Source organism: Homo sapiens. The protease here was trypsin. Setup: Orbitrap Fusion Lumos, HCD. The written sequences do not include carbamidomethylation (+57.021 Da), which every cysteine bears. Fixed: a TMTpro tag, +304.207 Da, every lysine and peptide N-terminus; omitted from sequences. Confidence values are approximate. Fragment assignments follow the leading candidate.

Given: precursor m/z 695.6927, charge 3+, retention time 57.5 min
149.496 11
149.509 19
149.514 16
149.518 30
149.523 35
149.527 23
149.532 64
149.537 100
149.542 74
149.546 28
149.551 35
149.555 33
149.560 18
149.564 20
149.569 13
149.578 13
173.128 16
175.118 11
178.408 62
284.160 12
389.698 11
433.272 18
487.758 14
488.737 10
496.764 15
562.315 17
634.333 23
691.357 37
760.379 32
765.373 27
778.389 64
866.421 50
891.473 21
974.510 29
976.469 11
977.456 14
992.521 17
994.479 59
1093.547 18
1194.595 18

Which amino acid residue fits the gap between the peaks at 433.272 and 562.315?
Observed 129.043, residue mass 129.043, matched to glutamate (E).

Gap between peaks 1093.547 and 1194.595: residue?
With a residue mass of 101.048, threonine (T) matches the gap of 101.048.

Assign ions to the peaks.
{"b4": 778.389, "y8": 994.479, "y7": 866.421, "b3": 691.357, "b4-18": 760.379, "b6-18": 974.510, "y6": 765.373, "y5": 634.333, "b5": 891.473, "y9": 1093.547, "y10": 1194.595, "b1": 433.272, "b6": 992.521, "b2": 562.315, "y8-17": 977.456, "y8-18": 976.469, "y1": 175.118, "y8-18^2+": 488.737}

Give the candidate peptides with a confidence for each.
QEESITVQTMMNTLR
Probability: 0.99

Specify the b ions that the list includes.
b1, b2, b3, b4, b5 and b6.

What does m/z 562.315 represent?
Ion b2 is the peak at m/z 562.315: the first 2 residues (QE), charge 1+.

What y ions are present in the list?
y1, y5, y6, y7, y8, y9 and y10.

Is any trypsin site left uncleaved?
None present.